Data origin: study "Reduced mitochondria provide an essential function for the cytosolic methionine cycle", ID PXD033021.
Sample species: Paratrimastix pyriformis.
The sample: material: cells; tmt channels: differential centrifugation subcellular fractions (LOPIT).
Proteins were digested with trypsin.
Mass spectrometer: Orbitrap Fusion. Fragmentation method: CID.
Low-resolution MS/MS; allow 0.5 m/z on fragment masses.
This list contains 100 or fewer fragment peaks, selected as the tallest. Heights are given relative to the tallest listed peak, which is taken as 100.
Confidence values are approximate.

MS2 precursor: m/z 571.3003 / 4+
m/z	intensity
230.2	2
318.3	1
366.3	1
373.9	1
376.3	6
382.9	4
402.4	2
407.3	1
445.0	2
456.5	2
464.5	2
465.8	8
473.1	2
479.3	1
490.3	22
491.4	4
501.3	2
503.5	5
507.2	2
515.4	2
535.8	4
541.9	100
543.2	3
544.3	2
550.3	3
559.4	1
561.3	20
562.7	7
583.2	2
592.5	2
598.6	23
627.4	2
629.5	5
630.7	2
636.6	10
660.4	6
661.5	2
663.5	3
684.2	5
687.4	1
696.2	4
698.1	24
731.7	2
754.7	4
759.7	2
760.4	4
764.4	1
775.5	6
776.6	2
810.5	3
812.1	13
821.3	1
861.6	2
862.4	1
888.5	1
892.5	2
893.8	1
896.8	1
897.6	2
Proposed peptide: (tmt)-C(cam)C(cam)ITGAHDLHIDVANK(tmt)
Est. probability: 99%
Calculated mass: 2281.1713 Da | Mass error: +0.3 ppm | Matched intensity: 74% | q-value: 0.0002
Peak annotations:
y1	376.3
y2	490.3
y3	561.3
y4	660.4
y5	775.5
y9^2+	627.4
y13^2+	810.5
b2	550.3
b6	892.5
b9^2+	629.5
b10^2+	698.1
b10^3+	465.8
b12^2+	812.1
b12^3+	541.9
b13^2+	861.6
b14^3+	598.6
b15^3+	636.6
y2 isotope	491.4
y4 isotope	661.5
y5 isotope	776.6